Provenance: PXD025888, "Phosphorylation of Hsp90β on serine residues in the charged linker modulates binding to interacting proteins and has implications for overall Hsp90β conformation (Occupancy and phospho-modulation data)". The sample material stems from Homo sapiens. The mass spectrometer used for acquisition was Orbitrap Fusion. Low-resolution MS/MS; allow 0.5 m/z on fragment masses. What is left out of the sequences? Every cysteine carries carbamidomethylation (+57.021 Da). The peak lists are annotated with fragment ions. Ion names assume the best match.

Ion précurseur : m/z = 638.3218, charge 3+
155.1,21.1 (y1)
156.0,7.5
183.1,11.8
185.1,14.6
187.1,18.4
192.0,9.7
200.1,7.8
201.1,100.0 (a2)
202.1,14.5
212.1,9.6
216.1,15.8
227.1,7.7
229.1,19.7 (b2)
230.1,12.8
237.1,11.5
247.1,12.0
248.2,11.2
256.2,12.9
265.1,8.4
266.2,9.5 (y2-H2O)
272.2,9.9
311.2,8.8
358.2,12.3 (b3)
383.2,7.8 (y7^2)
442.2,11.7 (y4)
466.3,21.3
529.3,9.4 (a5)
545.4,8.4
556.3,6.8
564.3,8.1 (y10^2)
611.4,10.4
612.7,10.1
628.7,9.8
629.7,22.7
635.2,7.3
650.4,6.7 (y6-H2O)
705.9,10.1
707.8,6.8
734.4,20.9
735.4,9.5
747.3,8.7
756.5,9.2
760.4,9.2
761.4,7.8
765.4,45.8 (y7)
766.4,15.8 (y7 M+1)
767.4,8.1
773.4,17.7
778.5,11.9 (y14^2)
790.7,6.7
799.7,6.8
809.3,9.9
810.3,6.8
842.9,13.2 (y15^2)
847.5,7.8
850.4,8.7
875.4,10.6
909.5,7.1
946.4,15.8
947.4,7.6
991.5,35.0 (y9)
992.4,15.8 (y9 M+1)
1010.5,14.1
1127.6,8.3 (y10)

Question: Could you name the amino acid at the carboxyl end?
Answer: The residue is lysine (K).

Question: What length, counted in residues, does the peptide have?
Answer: Residue count: 17.

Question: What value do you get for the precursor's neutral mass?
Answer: Neutral mass: 1911.944 Da; formula: (m/z − 1.00728) × 3.

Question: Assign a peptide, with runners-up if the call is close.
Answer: DIEAQTQK(+8.01)PEPPESAEK(+8.01)
Confidence: 0.99
Other possibilities: none

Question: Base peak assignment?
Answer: The peak at m/z 201.1 is a2: the first 2 residues (DI), charge 1+, minus CO.

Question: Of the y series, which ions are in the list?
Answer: y1, y4, y7, y9, y10, y14 and y15.

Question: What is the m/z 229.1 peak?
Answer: m/z 229.1 is b2: the first 2 residues (DI), charge 1+.